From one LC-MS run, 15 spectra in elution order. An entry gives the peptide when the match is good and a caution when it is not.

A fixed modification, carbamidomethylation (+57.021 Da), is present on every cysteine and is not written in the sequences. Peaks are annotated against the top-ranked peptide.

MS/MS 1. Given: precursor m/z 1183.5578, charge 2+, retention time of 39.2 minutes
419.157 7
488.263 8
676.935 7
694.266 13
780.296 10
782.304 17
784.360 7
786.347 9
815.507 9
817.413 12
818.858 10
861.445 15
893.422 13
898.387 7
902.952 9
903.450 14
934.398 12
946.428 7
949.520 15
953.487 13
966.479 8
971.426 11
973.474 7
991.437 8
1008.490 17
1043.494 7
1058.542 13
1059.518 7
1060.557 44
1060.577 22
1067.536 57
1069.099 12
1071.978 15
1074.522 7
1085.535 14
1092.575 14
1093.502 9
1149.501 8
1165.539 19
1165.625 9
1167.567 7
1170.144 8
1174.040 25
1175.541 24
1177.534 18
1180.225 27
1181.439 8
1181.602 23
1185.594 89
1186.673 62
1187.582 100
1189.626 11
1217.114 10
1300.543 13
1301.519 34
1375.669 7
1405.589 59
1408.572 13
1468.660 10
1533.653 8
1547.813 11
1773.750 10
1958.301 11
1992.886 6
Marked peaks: 903.450 is y9 | 1375.669 is y15 | 694.266 is b6 | 991.437 is b9 +SPI | 1149.501 is b11 +TG | 419.157 is b4-H2O
Peptide: GESYEQSPITGGGSIGEGGINTQK
How sure: 60%
Other possibilities: none in contention

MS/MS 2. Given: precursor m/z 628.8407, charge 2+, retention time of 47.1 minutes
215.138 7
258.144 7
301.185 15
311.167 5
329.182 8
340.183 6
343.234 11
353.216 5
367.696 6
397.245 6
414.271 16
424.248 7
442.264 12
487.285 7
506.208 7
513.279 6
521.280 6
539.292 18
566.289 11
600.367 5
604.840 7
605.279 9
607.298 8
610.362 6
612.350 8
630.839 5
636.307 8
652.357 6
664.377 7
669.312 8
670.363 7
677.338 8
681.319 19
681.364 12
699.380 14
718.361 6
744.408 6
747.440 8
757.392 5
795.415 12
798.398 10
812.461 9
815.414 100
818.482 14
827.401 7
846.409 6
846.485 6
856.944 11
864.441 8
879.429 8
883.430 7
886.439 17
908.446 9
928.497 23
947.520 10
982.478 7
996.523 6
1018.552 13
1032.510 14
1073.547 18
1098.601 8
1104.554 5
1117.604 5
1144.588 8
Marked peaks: 506.208 is y4 | 605.279 is y5 +V | 718.361 is y6 +I | 815.414 is y7 +P | 928.497 is y8 +L | 1098.601 is y10 +GL | 329.182 is b4 | 442.264 is b5 +L | 311.167 is b4-H2O | 301.185 is a4 | 414.271 is a5 | 258.144 is int. SGL | 669.312 is int. PIVDED
Peptide: ASGLLPIVDEDK
How sure: 99%
Other possibilities: none in contention
Theoretical neutral mass: 1255.6660 Da
Mass error: +0.7 ppm

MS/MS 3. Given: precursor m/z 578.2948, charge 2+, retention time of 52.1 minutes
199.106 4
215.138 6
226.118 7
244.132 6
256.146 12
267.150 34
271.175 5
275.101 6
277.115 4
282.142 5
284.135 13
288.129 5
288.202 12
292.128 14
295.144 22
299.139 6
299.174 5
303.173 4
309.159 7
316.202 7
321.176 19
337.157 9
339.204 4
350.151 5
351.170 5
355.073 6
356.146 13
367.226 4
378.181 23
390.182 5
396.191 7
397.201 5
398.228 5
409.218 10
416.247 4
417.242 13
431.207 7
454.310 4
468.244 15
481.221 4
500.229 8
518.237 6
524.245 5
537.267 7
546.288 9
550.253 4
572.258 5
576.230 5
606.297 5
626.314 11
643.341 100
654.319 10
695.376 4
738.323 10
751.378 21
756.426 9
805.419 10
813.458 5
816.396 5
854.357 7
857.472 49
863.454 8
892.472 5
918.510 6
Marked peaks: 321.176 is y3 +SSK | 468.244 is y4 +F | 654.319 is y5 +W | 751.378 is y6 +P | 292.128 is b2 +YQ | 275.101 is b2-NH3
Peptide: YQIPWFSSK
How sure: 90%
Other possibilities: none in contention
Theoretical neutral mass: 1154.5760 Da
Mass error: -0.9 ppm

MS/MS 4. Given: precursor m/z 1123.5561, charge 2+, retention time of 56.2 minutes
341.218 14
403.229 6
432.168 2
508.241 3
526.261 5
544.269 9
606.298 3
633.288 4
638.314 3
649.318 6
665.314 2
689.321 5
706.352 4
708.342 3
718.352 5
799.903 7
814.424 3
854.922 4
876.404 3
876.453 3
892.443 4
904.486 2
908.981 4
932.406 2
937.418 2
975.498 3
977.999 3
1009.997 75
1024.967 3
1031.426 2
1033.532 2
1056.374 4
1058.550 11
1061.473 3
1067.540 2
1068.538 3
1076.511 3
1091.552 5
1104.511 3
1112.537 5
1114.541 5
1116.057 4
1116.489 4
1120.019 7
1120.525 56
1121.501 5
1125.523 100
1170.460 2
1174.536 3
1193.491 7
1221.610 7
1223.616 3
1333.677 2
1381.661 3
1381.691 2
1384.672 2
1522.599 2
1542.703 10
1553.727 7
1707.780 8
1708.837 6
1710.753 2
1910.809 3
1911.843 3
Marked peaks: 403.229 is y4 | 904.486 is y9 | 1223.616 is y12 +GFD | 1381.691 is y14 +SA | 1553.727 is y16 +GD | 1009.997 is y21²⁺ | 977.999 is y21-CH4SO²⁺ | 1542.703 is b16-H2O | 1114.541 is precursor-H2O²⁺
Peptide: NLPPSAIGDSAGFDAM[Oxidation]GLLAANK
How sure: 90%
Other possibilities: none in contention
Theoretical neutral mass: 2245.1049 Da
Mass error: -3.2 ppm

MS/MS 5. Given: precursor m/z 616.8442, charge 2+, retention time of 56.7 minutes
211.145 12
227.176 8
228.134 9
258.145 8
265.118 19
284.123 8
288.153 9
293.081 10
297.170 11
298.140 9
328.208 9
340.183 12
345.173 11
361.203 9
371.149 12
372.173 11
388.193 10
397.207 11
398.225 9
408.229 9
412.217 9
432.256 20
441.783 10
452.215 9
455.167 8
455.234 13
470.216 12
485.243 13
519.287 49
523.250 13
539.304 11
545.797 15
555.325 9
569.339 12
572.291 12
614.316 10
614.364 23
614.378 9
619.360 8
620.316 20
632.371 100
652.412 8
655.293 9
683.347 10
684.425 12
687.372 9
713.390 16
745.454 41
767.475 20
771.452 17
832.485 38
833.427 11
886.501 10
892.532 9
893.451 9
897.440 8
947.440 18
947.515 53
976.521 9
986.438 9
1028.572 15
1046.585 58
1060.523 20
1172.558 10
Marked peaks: 432.256 is y4 | 519.287 is y5 +S | 632.371 is y6 +L | 745.454 is y7 +I | 832.485 is y8 +S | 947.515 is y9 +D | 1046.585 is y10 +V | 614.364 is y6-H2O | 408.229 is y8-NH3²⁺ | 1028.572 is y10-H2O | 227.176 is int. IL | 258.145 is int. LSG
Peptide: SVVDSILSGVTR
How sure: 99%
Other possibilities: none in contention
Theoretical neutral mass: 1231.6772 Da
Mass error: -2.7 ppm

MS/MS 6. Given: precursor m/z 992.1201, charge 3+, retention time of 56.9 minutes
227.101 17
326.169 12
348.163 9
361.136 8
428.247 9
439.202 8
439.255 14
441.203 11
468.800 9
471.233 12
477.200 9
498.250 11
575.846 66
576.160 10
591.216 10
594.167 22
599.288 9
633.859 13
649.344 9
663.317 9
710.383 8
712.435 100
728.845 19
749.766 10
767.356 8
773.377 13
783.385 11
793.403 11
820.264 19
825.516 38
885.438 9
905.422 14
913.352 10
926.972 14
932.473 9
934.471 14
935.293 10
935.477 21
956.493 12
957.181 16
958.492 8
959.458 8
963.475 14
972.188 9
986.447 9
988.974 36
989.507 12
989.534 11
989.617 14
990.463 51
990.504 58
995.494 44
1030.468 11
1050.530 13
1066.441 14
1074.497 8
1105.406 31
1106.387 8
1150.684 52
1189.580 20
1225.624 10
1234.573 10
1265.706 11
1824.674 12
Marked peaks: 712.435 is y6 | 825.516 is y7 +L | 1150.684 is y10 +PEV | 575.846 is y10²⁺ | 1265.706 is y11 +D | 935.477 is y18²⁺ | 594.167 is b5 | 820.264 is b7 +PE | 935.293 is b8 +D | 1105.406 is b10 +GI | 1824.674 is b18 | 926.972 is y18-NH3²⁺ | 576.160 is b5-H2O | 986.447 is precursor-NH3³⁺ | 326.169 is int. PEV | 361.136 is int. GSTD | 439.255 is int. PEVL
Peptide: M[Oxidation]EDSDPEDGIQGSSGSTDPEVLPQNLLK
How sure: 90%
Other possibilities: none in contention
Theoretical neutral mass: 2973.3397 Da
Mass error: -0.4 ppm

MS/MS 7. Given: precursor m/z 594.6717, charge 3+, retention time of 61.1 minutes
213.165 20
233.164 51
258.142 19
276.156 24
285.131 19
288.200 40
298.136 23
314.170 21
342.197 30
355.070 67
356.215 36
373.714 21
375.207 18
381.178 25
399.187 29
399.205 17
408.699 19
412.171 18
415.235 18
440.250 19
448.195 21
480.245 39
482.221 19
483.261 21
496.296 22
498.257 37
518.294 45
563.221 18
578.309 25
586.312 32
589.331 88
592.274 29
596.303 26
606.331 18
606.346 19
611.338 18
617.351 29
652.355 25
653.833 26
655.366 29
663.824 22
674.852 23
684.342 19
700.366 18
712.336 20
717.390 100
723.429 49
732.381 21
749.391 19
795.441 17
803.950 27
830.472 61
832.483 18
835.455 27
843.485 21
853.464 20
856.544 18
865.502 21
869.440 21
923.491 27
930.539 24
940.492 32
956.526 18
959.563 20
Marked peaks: 288.200 is y2 +LR | 518.294 is y4 +TE | 589.331 is y5 +A | 717.390 is y6 +Q | 830.472 is y7 +I | 356.215 is b3 +LLE | 853.464 is b8 | 700.366 is y6-NH3 | 655.366 is y12-H2O²⁺ | 835.455 is b8-H2O | 399.187 is int. PAET | 498.257 is int. PAETV | 611.338 is int. PAETVI
Peptide: LLEVPAETVIQATELR
How sure: 90%
Other possibilities: none in contention
Theoretical neutral mass: 1780.9935 Da
Mass error: -0.1 ppm

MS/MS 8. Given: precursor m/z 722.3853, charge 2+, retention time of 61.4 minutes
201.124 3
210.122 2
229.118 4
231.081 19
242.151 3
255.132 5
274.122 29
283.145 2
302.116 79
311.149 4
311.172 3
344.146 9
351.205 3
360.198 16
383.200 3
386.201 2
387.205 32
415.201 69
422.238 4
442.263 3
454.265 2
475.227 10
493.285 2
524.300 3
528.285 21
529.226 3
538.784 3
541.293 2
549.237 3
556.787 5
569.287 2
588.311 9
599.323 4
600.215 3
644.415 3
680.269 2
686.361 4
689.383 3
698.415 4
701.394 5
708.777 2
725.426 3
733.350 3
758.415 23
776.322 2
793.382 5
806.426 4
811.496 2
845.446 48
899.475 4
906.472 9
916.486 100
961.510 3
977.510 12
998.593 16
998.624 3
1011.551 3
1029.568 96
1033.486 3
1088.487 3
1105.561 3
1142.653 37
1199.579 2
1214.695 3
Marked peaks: 845.446 is y8 | 916.486 is y9 +A | 1029.568 is y10 +L | 1142.653 is y11 +L | 302.116 is b3 +[Acetyl]-MAG | 415.201 is b4 +L | 528.285 is b5 +L | 599.323 is b6 +A | 1011.551 is y10-H2O | 274.122 is a3 | 387.205 is a4 | 242.151 is int. AGL
Peptide: [Acetyl]-MAGLLAWAADVVGK
How sure: 90%
Other possibilities: none in contention
Theoretical neutral mass: 1442.7592 Da
Mass error: -2.2 ppm

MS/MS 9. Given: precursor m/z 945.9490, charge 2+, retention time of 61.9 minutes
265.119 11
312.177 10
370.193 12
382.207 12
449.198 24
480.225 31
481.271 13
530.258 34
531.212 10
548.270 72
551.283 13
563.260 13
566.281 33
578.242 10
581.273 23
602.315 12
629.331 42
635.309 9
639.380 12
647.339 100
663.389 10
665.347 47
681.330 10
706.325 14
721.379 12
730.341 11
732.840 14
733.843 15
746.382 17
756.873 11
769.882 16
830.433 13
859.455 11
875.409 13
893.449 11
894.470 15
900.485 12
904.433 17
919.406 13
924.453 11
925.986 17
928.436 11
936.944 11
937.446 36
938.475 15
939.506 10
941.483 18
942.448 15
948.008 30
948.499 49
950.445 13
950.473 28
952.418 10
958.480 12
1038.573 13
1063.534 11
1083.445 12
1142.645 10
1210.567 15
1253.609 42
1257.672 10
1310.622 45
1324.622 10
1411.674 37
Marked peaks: 551.283 is y4 | 1253.609 is y10 | 1310.622 is y11 +G | 1411.674 is y12 +T | 480.225 is b4 | 581.273 is b5 +T | 563.260 is b5-H2O | 936.944 is precursor-H2O²⁺ | 937.446 is precursor-NH3²⁺
Peptide: FGFQTGPDFTLEEFQK
How sure: 90%
Other possibilities: none in contention
Theoretical neutral mass: 1889.8836 Da
Mass error: -0.1 ppm

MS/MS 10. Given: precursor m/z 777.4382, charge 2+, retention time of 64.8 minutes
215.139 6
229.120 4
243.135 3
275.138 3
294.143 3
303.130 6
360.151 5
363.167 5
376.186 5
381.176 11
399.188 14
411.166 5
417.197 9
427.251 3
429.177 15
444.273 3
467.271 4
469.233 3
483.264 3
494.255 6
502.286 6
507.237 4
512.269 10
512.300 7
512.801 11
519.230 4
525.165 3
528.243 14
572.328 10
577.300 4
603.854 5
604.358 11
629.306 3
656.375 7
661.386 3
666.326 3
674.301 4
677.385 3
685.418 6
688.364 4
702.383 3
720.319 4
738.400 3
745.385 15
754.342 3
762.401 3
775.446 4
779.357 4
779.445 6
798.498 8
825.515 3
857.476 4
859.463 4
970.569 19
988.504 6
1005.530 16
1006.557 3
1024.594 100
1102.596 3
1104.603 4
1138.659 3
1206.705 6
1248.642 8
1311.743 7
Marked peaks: 572.328 is y4 | 685.418 is y5 +L | 798.498 is y6 +L | 1024.594 is y8 +PE | 512.801 is y8²⁺ | 1311.743 is y11 +SSL | 656.375 is y11²⁺ | 243.135 is b2 +EL | 417.197 is b4 +SS | 1206.705 is y10-H2O | 603.854 is y10-H2O²⁺ | 399.188 is b4-H2O | 512.269 is b5-H2O | 215.139 is a2
Peptide: ELSSLPELLFHLR
How sure: 99%
Other possibilities: none in contention
Theoretical neutral mass: 1552.8613 Da
Mass error: +0.3 ppm

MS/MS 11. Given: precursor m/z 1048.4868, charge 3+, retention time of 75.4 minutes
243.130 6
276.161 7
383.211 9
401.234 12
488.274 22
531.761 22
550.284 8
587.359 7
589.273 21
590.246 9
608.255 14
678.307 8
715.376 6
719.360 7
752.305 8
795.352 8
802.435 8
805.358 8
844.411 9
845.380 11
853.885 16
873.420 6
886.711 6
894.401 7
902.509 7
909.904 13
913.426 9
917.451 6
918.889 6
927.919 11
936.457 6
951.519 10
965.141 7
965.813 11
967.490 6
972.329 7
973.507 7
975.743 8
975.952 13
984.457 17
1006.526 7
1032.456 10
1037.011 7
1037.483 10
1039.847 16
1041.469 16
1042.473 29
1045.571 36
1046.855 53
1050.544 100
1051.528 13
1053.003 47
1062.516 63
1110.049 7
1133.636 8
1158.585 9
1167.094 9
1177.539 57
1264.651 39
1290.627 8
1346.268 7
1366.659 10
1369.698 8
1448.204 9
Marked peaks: 276.161 is y2 +EK | 678.307 is y5 +ECI | 1062.516 is y9 | 531.761 is y9²⁺ | 1177.539 is y10 +D | 589.273 is y10²⁺ | 1290.627 is y11 +L | 719.360 is y12²⁺ +F | 1042.473 is y18²⁺ | 853.885 is b14²⁺ | 1041.469 is b17²⁺ +FLD | 1032.456 is b17-H2O²⁺
Peptide: MSLWYEHLGMLDETFLDPSSLECIEK
How sure: 90%
Other possibilities: none in contention
Theoretical neutral mass: 3142.4337 Da
Mass error: +1.5 ppm

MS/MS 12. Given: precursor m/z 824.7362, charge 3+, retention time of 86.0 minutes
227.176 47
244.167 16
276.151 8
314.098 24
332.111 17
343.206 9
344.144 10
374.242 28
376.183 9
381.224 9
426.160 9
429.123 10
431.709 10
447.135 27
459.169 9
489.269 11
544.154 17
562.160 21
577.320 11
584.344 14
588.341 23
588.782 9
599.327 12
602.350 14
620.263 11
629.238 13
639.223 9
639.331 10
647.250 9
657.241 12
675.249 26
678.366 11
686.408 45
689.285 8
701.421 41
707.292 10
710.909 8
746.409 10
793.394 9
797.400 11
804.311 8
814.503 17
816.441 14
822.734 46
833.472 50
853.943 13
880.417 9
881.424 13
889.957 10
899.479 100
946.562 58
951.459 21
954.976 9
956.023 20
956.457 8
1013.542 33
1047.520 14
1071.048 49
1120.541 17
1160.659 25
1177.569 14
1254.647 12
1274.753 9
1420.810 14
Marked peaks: 244.167 is y2 +PK | 381.224 is y3 +H | 599.327 is y5 +AF | 1254.647 is y11 | 899.479 is y16²⁺ | 956.023 is y17²⁺ +L | 1013.542 is y18²⁺ +D | 1071.048 is y19²⁺ +D | 332.111 is b3 +DSE | 447.135 is b4 +D | 562.160 is b5 +D | 675.249 is b6 +L | 314.098 is b3-H2O | 429.123 is b4-H2O | 544.154 is b5-H2O | 657.241 is b6-H2O | 804.311 is b7-H2O | 647.250 is a6 | 344.144 is int. DDL
Peptide: DSEDDLFPSVLDALNEIAFHPK
How sure: 90%
Other possibilities: none in contention
Theoretical neutral mass: 2471.1856 Da
Mass error: +0.5 ppm
Likely co-fragmented peptide: ILFLDVIFPLSLEK [z=2] - 227.176 is b2 | 374.242 is b3 | 602.350 is b5 | 686.408 is y6 | 701.421 is b6 | 814.503 is b7 | 833.472 is y7 | 946.562 is y8 | 1160.659 is y10 | 1420.810 is y12

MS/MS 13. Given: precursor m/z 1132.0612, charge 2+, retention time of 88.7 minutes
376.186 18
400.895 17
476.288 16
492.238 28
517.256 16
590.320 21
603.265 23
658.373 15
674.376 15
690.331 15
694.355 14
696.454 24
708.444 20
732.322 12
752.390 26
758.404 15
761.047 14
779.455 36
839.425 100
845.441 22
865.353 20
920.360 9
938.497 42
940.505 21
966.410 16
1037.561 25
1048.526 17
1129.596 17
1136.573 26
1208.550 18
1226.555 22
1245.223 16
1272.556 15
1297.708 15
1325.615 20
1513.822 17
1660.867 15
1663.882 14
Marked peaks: 492.238 is y4 | 752.390 is y6 +FI | 839.425 is y7 +S | 938.497 is y8 +V | 1037.561 is y9 +V | 1297.708 is y11 +FL | 1660.867 is y14 +FDT | 603.265 is b6 | 865.353 is b8 +FD | 966.410 is b9 +T | 1226.555 is b11 +FL | 1325.615 is b12 +V | 732.322 is b7-H2O | 1208.550 is b11-H2O
Peptide: SSIDEAFDTFLVVSFISETR
How sure: 90%
Other possibilities: none in contention
Theoretical neutral mass: 2262.1056 Da
Mass error: +1.0 ppm

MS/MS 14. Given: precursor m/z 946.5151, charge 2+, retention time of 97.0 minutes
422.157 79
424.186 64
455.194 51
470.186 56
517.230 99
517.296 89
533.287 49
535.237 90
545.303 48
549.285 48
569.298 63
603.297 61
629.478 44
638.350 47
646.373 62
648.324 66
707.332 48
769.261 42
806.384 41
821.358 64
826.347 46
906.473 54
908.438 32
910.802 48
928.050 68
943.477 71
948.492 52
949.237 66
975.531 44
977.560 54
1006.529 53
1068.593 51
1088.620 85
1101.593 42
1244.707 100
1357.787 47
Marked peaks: 533.287 is y5 | 646.373 is y6 +L | 975.531 is y9 +SEI | 1088.620 is y10 +I | 1244.707 is y12 +GV | 1357.787 is y13 +I | 422.157 is b3 +EEY | 535.237 is b4 +L | 648.324 is b5 +I | 517.230 is b4-H2O
Peptide: EEYLIGVISEILGEISK
How sure: 90%
Other possibilities: none in contention
Theoretical neutral mass: 1891.0190 Da
Mass error: -1.8 ppm

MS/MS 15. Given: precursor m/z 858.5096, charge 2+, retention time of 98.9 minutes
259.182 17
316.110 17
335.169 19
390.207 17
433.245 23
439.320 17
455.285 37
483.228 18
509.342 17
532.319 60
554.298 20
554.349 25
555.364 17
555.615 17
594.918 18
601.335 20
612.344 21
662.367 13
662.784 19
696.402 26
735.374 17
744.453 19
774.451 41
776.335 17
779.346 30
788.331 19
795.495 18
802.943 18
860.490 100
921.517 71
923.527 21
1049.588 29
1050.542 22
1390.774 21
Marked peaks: 532.319 is y4 | 774.451 is y6 +LE | 921.517 is y7 +F | 1049.588 is y8 +Q | 1390.774 is y11 +DLL | 554.349 is b5 | 795.495 is b7 +LQ
Peptide: LLVDLLQFLEPFLR
How sure: 90%
Other possibilities: none in contention
Theoretical neutral mass: 1715.0022 Da
Mass error: +1.4 ppm

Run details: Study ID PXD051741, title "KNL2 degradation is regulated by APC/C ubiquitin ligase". Material from Arabidopsis thaliana was analysed. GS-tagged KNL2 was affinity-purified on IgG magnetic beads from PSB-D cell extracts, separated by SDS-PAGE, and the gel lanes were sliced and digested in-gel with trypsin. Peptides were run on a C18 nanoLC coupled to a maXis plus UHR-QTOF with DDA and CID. Protein cleavage by trypsin. Data were collected on maXis.